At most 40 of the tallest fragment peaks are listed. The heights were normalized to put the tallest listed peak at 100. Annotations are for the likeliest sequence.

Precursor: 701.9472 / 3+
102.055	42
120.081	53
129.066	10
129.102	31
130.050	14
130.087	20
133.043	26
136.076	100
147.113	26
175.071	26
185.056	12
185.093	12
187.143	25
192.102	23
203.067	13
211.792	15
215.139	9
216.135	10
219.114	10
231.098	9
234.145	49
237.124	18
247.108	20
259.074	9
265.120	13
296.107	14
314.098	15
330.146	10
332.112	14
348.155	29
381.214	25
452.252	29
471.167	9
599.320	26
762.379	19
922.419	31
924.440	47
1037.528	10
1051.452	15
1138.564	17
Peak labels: [(147.113, "y1+"), (234.145, "y2+"), (381.214, "y3+"), (452.252, "y4+"), (599.320, "y5+"), (762.379, "y6+"), (922.419, "y7+"), (1051.452, "y8+"), (203.067, "b2+"), (332.112, "b3+"), (129.102, "y1-H2O+"), (130.087, "y1-NH3+"), (216.135, "y2-H2O+"), (185.056, "b2-H2O+"), (314.098, "b3-H2O+"), (175.071, "a2+"), (219.114, "internal-FA"), (231.098, "internal-TE"), (471.167, "internal-C[Carbamidomethyl]YF"), (102.055, "imm(E)"), (120.081, "imm(F)"), (133.043, "imm(C(cam))"), (136.076, "imm(Y)")]
Candidate peptides:
1. DSEM[Oxidation]ANSSNTEC[Carbamidomethyl]YFAFSK 0.99
Monoisotopic mass: 2102.8197 Da; Precursor error: +0.0 ppm; Cleavages seen: 10 of 17; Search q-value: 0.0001; Species: Cupriavidus necator; Neutral mass: 2102.820 Da; Order not shown by the fragments: D1-S2, M4-T10

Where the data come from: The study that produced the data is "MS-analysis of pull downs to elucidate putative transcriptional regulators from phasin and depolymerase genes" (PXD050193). The biological source of the sample is Cupriavidus necator H16. Recorded for this sample: strain: Re2058/pCB113 (derived from H16); material: promoter pull-down eluate from crude protein extract; medium: mineral salts medium with canola oil and urea; treatment: promoter DNA pull-down. Proteins were subjected to digestion with trypsin. The experiment used Q Exactive HF as its mass spectrometer. Peaks come from MaxQuant's processed lists, in which most multiply charged fragments are given as 1+.